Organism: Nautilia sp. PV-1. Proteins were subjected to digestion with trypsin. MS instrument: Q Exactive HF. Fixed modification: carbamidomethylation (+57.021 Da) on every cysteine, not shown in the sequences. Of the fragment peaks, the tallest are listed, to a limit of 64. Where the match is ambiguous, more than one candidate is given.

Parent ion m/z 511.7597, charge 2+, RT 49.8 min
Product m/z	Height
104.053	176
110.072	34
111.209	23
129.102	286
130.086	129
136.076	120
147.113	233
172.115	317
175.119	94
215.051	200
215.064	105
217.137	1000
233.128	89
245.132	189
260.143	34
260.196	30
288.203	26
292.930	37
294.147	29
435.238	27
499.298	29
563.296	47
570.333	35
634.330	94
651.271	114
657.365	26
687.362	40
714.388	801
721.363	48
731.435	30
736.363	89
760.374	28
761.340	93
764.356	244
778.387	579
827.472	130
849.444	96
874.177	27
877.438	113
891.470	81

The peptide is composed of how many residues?
9 residues long.

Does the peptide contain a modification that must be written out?
Yes, the peptide carries oxidation on M7.

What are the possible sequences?
MLGSAQM[+15.9949]IR
Assignment confidence: almost certain, 99%

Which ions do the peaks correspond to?
104.053,imm. M
175.119,y1
217.137,a2
245.132,b2
288.203,y2
435.238,y3
499.298,y4-CH4SO
563.296,y4
570.333,y5-CH4SO
634.330,y5
657.365,y6-CH4SO
714.388,y7-CH4SO
721.363,y6
760.374,y7-H2O
778.387,y7
827.472,y8-CH4SO
891.470,y8